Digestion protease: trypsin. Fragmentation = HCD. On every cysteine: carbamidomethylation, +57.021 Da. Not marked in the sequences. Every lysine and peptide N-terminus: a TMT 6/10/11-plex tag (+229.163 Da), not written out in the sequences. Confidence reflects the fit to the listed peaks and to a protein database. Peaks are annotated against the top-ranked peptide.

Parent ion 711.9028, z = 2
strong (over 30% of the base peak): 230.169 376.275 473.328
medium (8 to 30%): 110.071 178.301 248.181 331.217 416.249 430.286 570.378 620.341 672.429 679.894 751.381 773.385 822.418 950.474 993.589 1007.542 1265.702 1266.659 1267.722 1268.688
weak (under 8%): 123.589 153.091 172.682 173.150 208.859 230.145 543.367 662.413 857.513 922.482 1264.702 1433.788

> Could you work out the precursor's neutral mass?
1421.791 Da, from (m/z − 1.00728) × 2.

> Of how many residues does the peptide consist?
Its length is 8 residues.

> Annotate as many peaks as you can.
376.275 y1, 473.328 y2, 672.429 y4, 1007.542 y7, 416.249 b1, 620.341 b3, 751.381 b4, 822.418 b5, 950.474 b6, 922.482 a6, 230.169 tag ion

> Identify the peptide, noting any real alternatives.
WFGMAQPK
Confidence in the match: confident, 99%
Other possibilities: nothing close

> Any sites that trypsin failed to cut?
Missed cleavages: none.